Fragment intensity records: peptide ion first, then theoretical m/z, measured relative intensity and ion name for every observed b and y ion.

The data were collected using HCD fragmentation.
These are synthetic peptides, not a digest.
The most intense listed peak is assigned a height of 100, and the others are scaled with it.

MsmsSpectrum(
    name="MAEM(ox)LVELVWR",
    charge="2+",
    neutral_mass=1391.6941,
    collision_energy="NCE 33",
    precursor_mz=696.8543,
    peak_mz=[175.119, 203.085, 332.127, 361.198, 460.267, 479.163, 573.351, 592.247, 702.393, 801.462, 914.546, 933.442, 1061.581],
    relInt=[72, 36, 64, 55, 35, 14, 35, 12, 100, 100, 87, 12, 18],
    assignment=["y1", "b2", "b3", "y2", "y3", "b4", "y4", "b5", "y5", "y6", "y7", "b8", "y8"]
)

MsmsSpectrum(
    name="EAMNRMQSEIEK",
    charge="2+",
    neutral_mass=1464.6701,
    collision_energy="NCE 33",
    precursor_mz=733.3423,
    peak_mz=[147.113, 201.087, 276.155, 389.239, 431.189, 474.705, 518.282, 539.226, 595.768, 602.271, 605.314, 633.302, 660.290, 668.821, 861.371, 864.413, 948.403, 1077.445, 1134.557, 1190.529, 1265.598, 1319.572],
    relInt=[54, 11, 44, 23, 2, 6, 5, 10, 2, 9, 12, 6, 3, 17, 16, 5, 12, 100, 4, 42, 3, 42],
    assignment=["y1", "b2", "y2", "y3", "b7^2+", "b8^2+", "y4", "b9^2+", "b10^2+", "b5", "y5", "y10^2+", "b11^2+", "y11^2+", "b7", "y7", "b8", "b9", "y9", "b10", "y10", "b11"]
)

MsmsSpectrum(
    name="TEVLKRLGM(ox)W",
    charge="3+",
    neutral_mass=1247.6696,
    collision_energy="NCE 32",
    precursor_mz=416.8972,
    peak_mz=[205.097, 231.098, 330.166, 403.721, 449.279, 460.263, 509.797, 571.345, 574.318, 678.339, 806.434, 897.552, 919.518],
    relInt=[40, 100, 15, 11, 5, 23, 22, 23, 9, 14, 34, 7, 15],
    assignment=["y1", "b2", "b3", "y6^2+", "b8^2+", "y7^2+", "y8^2+", "b5", "y9^2+", "y5", "y6", "b8", "y7"]
)

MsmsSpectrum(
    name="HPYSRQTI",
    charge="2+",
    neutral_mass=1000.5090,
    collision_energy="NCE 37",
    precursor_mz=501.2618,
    peak_mz=[132.102, 235.119, 432.732, 435.714, 604.341, 767.405, 864.457],
    relInt=[9, 29, 17, 23, 24, 47, 100],
    assignment=["y1", "b2", "y7^2+", "b7^2+", "y5", "y6", "y7"]
)

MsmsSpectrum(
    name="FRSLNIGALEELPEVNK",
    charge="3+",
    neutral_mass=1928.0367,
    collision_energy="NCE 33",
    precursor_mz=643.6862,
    peak_mz=[147.113, 261.156, 293.663, 304.177, 309.672, 350.205, 360.224, 366.214, 391.209, 394.724, 430.243, 486.785, 489.267, 504.293, 535.790, 551.306, 571.309, 586.320, 615.828, 618.336, 699.404, 731.420, 788.441, 828.446, 859.478, 957.489, 972.562, 1070.573, 1101.605, 1141.610, 1198.631, 1230.648, 1343.732],
    relInt=[8, 25, 16, 2, 2, 2, 17, 2, 1, 7, 11, 3, 6, 3, 1, 4, 1, 100, 2, 23, 23, 8, 21, 25, 69, 22, 14, 6, 6, 2, 2, 12, 2],
    assignment=["y1", "y2", "y5^2+", "b2", "b5^2+", "y6^2+", "y3", "b6^2+", "b3", "b7^2+", "b8^2+", "b9^2+", "y4", "b4", "y9^2+", "b10^2+", "y10^2+", "y5", "b11^2+", "b5", "y6", "b6", "b7", "y7", "b8", "y8", "b9", "y9", "b10", "y10", "y11", "b11", "b12"]
)

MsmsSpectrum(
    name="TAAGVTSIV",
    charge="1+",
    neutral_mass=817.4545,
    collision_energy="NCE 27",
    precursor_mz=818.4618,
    peak_mz=[173.092, 231.170, 244.129, 301.151, 318.202, 400.219, 419.250, 501.267, 518.318, 575.340, 588.299, 646.377, 701.383],
    relInt=[4, 10, 7, 37, 2, 100, 23, 51, 4, 3, 47, 12, 43],
    assignment=["b2", "y2", "b3", "b4", "y3", "b5", "y4", "b6", "y5", "y6", "b7", "y7", "b8"]
)